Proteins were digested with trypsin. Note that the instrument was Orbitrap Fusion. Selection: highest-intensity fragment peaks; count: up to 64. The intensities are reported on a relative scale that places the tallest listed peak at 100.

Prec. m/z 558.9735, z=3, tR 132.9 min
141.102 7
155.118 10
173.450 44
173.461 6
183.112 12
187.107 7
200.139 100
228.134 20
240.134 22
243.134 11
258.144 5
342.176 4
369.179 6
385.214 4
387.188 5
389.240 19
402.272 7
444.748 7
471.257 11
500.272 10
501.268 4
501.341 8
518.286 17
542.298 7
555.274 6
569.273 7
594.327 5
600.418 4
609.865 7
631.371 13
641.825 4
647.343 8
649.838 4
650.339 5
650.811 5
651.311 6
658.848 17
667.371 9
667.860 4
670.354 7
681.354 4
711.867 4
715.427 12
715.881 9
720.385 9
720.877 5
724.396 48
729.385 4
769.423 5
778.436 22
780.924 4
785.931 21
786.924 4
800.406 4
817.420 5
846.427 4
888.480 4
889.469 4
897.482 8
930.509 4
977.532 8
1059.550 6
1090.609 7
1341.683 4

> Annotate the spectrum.
200.139: a2
228.134: b2
240.134: internal EK-H2O
243.134: y2-H2O
258.144: internal EK
342.176: b3
369.179: internal EKE-H2O
385.214: b7^2+
387.188: internal EKE
389.240: y3
444.748: y7-H2O^2+
471.257: internal INDK
500.272: y4-H2O
518.286: y4
609.865: y10^2+
631.371: y5
658.848: y11-NH3^2+
667.371: y11^2+
681.354: b6-NH3
715.881: y12-NH3^2+
724.396: y12^2+
769.423: b7
778.436: y6
780.924: y13^2+
888.480: y7-H2O
889.469: y7-NH3
897.482: b8
977.532: y8
1090.609: y9

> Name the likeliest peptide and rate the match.
NINDKLAQFLEKEL
Posterior probability: 0.99